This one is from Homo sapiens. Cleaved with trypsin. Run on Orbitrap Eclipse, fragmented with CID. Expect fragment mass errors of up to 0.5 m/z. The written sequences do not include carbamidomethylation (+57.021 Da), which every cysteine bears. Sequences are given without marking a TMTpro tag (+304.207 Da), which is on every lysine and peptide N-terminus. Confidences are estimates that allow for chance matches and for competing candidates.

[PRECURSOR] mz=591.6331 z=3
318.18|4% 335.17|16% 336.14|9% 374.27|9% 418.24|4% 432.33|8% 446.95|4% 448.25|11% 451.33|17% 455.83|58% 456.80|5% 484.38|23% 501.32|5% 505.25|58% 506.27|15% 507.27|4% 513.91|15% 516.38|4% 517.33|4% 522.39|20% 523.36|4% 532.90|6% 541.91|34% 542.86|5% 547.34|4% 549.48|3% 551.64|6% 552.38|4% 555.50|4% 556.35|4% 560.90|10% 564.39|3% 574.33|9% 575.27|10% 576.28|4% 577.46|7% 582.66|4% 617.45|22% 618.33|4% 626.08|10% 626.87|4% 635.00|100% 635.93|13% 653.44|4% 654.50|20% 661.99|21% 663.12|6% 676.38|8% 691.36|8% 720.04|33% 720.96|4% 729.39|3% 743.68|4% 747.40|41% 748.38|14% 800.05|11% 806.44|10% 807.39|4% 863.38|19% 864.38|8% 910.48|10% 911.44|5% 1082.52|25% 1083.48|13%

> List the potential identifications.
IEEAYGDVSGLCR
P(correct): 99%
Alternative assignments: none in contention

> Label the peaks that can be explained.
b9²⁺ 635.00, y4 505.25, b5²⁺ 455.83, b4 747.40, b7²⁺ 541.91, b11²⁺ 720.04, b7 1082.52, b6²⁺ 484.38, b10-H2O²⁺ 654.50, y8 863.38, y2 335.17, y4+i 506.27, y9²⁺ 513.91, b4+i 748.38, b7+i 1083.48, y3 448.25, b12²⁺ 800.05, y7 806.44, y5-NH3 575.27, b5 910.48, y5-H2O 574.33, y8²⁺ 432.33, y8+i 864.38, y6 691.36, b3 676.38, b7-H2O²⁺ 532.90, b5+i 911.44, b2 547.34, b1 418.24, y5-NH3+i 576.28, y7+i 807.39, y2-NH3 318.18, y10²⁺ 549.48, b4-H2O 729.39